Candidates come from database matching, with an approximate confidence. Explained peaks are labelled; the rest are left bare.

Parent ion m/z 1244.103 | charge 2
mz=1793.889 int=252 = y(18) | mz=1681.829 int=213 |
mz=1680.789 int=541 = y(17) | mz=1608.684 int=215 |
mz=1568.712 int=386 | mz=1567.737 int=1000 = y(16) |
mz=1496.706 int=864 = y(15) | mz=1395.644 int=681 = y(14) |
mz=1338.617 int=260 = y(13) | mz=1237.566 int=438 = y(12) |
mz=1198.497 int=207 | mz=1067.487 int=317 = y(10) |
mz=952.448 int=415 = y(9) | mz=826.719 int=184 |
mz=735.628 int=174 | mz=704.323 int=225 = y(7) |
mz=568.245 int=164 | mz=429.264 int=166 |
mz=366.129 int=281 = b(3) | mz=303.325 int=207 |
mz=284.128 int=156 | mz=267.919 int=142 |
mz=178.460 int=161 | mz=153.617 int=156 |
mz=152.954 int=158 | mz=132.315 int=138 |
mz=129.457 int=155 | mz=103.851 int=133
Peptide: YSDLNTLLATGTGIDTFGNTGEAR (prob. 90%)
Calculated monoisotopic mass: 2486.1925 Da; Intensity explained: 63%; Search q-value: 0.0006; Measured neutral mass: 2486.191 Da; Order taken from the database: Y1-D3, L4-T6, G13-I14, T16-F17, G18-R24

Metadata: Protein cleavage by trypsin. Fragmented using HCD.